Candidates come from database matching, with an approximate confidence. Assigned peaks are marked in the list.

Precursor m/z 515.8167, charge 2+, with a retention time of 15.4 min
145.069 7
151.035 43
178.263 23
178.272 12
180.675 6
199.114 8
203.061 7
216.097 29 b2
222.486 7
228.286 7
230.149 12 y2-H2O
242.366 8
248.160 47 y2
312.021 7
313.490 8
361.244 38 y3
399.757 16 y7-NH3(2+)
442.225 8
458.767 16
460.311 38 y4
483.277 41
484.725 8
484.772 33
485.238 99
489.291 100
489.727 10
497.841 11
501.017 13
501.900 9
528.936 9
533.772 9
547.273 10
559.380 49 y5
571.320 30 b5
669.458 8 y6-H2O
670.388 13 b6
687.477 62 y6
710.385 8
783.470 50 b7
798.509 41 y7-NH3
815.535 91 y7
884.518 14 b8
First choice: SQQKVVITK, confident, 99%
Monoisotopic mass: 1029.6182 Da
Error: +0.6 ppm
Share of listed intensity explained: 51%
Backbone bonds with an ion: 7 of 8
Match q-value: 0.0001
Stretches of unproven order: S1-Q2

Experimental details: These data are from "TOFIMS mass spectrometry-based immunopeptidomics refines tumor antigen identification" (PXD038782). Taxonomy: Homo sapiens. Sample conditions: extract: HLA ligand immunoaffinity purification; method: Orbitrap Fusion Lumos DDA. No protease was added before measurement. These are CID spectra.